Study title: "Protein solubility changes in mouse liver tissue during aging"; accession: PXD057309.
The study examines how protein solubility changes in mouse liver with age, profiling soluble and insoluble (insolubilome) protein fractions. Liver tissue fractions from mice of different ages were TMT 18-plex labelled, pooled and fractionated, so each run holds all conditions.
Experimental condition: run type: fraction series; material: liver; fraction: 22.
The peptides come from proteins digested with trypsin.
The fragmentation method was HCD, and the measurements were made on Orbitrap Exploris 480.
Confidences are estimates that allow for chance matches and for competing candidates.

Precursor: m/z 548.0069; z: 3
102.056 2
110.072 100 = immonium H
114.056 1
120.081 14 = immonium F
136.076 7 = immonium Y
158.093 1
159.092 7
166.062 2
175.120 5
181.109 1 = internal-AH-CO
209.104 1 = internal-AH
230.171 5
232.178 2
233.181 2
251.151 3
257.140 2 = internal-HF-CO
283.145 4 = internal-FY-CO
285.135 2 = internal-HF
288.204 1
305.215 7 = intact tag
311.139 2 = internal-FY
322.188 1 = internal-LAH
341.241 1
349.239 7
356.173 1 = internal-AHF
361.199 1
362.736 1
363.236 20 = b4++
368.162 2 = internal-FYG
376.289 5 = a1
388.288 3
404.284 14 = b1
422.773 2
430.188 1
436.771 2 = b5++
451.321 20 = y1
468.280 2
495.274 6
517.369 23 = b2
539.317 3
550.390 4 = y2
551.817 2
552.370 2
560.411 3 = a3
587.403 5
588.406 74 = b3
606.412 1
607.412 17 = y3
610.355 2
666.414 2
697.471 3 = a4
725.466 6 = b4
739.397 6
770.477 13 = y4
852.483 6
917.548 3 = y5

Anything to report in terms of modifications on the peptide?
Yes, as follows: a TMTpro tag on the N-terminus and a TMTpro tag on K9.

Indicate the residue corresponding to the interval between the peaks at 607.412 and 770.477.
The interval measures 163.065 and matches tyrosine (Y), residue mass 163.063.

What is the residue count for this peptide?
9 residues in total.

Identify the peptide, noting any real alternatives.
{"[TMTpro]-VLAHFYGVK[TMTpro]": 0.99}

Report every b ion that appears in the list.
b1, b2, b3, b4 and b5.

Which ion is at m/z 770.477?
m/z 770.477: y4, the last 4 residues (YGVK), charge 1+.